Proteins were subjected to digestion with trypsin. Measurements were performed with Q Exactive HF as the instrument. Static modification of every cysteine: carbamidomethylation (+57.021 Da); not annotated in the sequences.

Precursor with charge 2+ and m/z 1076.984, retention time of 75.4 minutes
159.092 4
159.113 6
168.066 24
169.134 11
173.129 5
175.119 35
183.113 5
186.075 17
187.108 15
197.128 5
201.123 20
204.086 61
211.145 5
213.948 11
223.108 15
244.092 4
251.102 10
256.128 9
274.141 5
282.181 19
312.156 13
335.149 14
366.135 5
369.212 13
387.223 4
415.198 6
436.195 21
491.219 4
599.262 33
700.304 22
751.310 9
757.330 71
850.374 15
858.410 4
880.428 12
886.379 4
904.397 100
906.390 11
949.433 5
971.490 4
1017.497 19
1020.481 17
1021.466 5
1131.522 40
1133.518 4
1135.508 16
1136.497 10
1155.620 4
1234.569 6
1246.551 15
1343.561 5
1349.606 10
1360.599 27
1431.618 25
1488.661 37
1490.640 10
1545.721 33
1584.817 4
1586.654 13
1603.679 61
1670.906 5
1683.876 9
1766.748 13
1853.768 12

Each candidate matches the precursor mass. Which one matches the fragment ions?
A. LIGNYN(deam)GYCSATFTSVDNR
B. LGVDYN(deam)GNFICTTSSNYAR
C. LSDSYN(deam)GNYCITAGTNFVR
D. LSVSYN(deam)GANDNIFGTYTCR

Answer: D, LSVSYN(deam)GANDNIFGTYTCR.

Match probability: 0.99
Fragment ions:
175.119  y1
335.149  y2
436.195  y3
599.262  y4
700.304  y5
757.330  y6
904.397  y7
1017.497  y8
1131.522  y9
1246.551  y10
1360.599  y11
1431.618  y12
1488.661  y13
1603.679  y14
1766.748  y15
1853.768  y16
201.123  b2
387.223  b4
1136.497  b11
886.379  y7-H2O
1343.561  y11-NH3
1586.654  y14-NH3
183.113  b2-H2O
282.181  b3-H2O
369.212  b4-H2O
173.129  a2
159.113  int SV-CO
187.108  int SV
223.108  int SY-CO
244.092  int N(deam)GA
251.102  int SY
256.128  int SVS-H2O
274.141  int SVS